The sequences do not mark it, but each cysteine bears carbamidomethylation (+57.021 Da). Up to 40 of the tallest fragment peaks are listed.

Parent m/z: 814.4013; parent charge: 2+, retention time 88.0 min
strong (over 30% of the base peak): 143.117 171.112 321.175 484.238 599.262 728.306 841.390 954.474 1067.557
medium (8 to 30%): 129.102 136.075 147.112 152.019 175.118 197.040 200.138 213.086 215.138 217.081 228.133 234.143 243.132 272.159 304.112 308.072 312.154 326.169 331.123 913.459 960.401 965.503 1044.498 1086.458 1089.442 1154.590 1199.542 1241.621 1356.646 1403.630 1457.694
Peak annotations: 147.112 -> y1 +K; 234.143 -> y2 +S; 321.175 -> y3 +S; 484.238 -> y4 +Y; 599.262 -> y5 +D; 728.306 -> y6 +E; 841.390 -> y7 +L; 954.474 -> y8 +L; 1067.557 -> y9 +L; 1154.590 -> y10 +S; 1241.621 -> y11 +S; 1356.646 -> y12 +D; 1457.694 -> y13 +T; 171.112 -> b2 +GL; 272.159 -> b3 +T; 129.102 -> y1-H2O; 143.117 -> a2; 215.138 -> internal LT; 217.081 -> internal TD; 243.132 -> internal LE; 304.112 -> internal TDS; 136.075 -> imm. Y
Shortlist:
#1 GLTDSSLLLEDYSSK	99%
PTMs: none | Calculated mass: 1626.7988 Da | Error: -6.6 ppm | Backbone bonds with an ion: 13 of 14 | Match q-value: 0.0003 | Source protein: Myomesin-1 (Myom1, Q62234) | Location: 108-122 | Taxon: Mus musculus | Neutral mass: 1626.788 Da | Residues the ladder does not order: G1-L2

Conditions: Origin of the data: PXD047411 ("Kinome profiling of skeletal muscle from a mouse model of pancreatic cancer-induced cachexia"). The biological material was derived from Mus musculus. The sample: strain: C57BL/6J; material: quadriceps muscle; extract: multiplexed kinase inhibitor bead enrichment. Protease used: trypsin. MS2 spectra: HCD, acquired on Q Exactive HF.